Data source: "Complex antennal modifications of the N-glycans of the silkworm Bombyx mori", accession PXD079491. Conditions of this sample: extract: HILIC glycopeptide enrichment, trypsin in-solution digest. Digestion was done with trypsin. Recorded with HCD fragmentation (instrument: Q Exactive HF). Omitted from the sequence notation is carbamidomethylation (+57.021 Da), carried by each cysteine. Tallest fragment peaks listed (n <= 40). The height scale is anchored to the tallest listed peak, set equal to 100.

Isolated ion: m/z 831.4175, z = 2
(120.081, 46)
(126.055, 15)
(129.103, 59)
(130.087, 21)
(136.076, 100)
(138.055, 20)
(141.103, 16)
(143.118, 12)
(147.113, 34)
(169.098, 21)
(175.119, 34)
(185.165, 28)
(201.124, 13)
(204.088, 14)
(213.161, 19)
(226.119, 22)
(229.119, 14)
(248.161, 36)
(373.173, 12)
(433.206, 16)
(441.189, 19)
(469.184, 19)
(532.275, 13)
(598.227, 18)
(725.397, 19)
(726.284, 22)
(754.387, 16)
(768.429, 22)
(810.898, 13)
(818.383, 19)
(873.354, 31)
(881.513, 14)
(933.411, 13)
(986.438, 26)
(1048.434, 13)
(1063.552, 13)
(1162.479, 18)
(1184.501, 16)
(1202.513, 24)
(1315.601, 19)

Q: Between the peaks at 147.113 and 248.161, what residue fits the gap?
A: The observed gap, 101.048, agrees with the residue mass of threonine (T), 101.048.

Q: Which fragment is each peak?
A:
mz,ion
147.11,y1 +K
248.16,y2 +T
469.18,b4
598.23,b5 +E
726.28,b6 +Q
873.35,b7 +F
986.44,b8 +I
1202.51,b10 +SE
1315.60,b11 +L
129.10,y1-H2O
130.09,y1-NH3
1184.50,b10-H2O
441.19,a4
185.17,int LV-CO
201.12,int IS
213.16,int LV
120.08,imm(F)
136.08,imm(Y)

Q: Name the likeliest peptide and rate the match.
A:
1) [-17.0265]-QYGHEQFISELVTK - 0.99

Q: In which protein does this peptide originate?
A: T-complex protein 1 subunit theta (791084, A1YM11), residues 172 to 185.

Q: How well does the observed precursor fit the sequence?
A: Error +6.5 ppm vs. calculated m/z 831.4121.

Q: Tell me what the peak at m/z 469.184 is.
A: The identity of the m/z 469.184 peak is b4: the first 4 residues (QYGH), charge 1+.